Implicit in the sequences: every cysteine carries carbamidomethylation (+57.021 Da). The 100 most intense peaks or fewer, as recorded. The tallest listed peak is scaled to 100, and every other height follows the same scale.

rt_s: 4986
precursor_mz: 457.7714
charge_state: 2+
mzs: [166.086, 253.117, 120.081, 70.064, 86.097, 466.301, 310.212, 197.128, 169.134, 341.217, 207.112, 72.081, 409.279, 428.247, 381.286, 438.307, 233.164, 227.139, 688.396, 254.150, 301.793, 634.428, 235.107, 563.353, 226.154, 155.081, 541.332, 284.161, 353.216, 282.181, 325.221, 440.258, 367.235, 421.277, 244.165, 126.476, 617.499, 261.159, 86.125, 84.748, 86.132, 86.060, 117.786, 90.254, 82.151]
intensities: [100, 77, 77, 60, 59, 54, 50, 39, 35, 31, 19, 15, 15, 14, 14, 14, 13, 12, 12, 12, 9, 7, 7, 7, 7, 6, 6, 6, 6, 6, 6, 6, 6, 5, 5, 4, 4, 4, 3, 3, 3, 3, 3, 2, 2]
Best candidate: [Acetyl]-ALFLSPPK, probability 0.99
Mods: acetylation on the N-terminus; Mass error: +1.0 ppm; Bond coverage: 5 of 7; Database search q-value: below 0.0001; Protein: Sec39 domain-containing protein (SMACR_04042, A0A8S8ZZ44); Taxon: Sordaria macrospora; Measured neutral mass: 913.528 Da; Order taken from the database: A1-L2, P7-K8
Peak labels: immonium P (70.064), a1 (86.060), immonium L/I (86.097), immonium F (120.081), y2-18 (226.154), b2 (227.139), y2 (244.165), y3 (341.217), y4 (428.247), y5 (541.332), y6 (688.396)

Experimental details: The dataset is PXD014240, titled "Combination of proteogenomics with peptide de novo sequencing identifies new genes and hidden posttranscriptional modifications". Taxonomy: Sordaria macrospora. Conditions of this sample: strain: R19027 (wild type); genotype: wild type; genome: PRJNA391581; material: mycelium; time: 7 days; medium: BMM liquid medium; method: trypsin digestion, pH 8. Protease used: trypsin.